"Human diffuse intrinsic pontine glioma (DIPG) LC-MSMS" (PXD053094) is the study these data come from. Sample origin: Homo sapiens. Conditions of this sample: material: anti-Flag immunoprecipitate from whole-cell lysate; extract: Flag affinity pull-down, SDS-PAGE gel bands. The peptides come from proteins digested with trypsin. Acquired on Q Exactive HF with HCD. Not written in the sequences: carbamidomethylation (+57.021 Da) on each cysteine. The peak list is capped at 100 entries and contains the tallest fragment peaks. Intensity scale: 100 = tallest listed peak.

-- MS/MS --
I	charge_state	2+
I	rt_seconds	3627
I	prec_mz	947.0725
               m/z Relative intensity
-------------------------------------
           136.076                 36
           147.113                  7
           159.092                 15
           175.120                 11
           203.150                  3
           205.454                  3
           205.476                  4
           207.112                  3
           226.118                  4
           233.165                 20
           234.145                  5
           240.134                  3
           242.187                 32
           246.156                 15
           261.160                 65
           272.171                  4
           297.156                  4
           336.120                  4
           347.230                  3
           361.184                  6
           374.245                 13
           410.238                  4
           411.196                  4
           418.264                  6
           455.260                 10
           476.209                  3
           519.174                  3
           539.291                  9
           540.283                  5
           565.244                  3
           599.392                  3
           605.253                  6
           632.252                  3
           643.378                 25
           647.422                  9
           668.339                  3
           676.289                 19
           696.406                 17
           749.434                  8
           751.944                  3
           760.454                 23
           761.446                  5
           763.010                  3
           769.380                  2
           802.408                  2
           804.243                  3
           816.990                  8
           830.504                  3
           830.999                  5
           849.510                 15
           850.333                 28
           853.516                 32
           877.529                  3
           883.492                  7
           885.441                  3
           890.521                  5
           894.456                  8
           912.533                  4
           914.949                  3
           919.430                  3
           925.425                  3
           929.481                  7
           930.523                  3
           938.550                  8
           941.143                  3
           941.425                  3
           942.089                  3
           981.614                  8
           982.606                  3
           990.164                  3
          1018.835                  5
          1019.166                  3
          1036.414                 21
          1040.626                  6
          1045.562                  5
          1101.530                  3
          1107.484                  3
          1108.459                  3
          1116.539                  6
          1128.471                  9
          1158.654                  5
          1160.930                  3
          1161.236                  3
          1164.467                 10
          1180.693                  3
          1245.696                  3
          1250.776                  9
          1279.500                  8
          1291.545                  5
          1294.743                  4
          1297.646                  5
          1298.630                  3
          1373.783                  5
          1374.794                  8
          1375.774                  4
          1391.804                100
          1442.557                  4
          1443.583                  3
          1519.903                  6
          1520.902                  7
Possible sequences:
1. IFIKPNAQKPLPQALSK | 99%
Modified residues: none; Chemical formula: C89H149N23O22; Calculated monoisotopic mass: 1892.1248 Da; Mass error: +3.0 ppm; Cleavages seen: 13 of 16; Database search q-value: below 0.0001; Protein: Exosome complex component 10 (EXOSC10, Q01780); Residues: 202-218; Residues the ladder does not order: A7-Q8, P10-L11, P12-Q13
Marked peaks: 147.113 -> y(1), 226.118 -> PQ internal, 233.165 -> a(2), 234.145 -> y(2), 242.187 -> IK internal, 261.160 -> b(2), 297.156 -> PQA internal, 347.230 -> y(3), 374.245 -> b(3), 410.238 -> LPQA internal, 411.196 -> PNAQ internal, 418.264 -> y(4), 539.291 -> PNAQK internal, 599.392 -> b(5), 643.378 -> y(6), 696.406 -> y(13) 2+, 751.944 -> y(14)-NH3 2+, 760.454 -> y(14) 2+, 816.990 -> y(15) 2+, 830.504 -> b(15) 2+, 830.999 -> b(15) 2+ iso1, 853.516 -> y(8), 890.521 -> y(16) 2+, 912.533 -> b(8), 938.550 -> p-NH3 2+, 981.614 -> y(9), 1040.626 -> b(9), 1180.693 -> y(11), 1250.776 -> b(11), 1294.743 -> y(12), 1373.783 -> y(13)-H2O, 1374.794 -> y(13)-NH3, 1391.804 -> y(13), 1519.903 -> y(14), 1520.902 -> y(14) iso1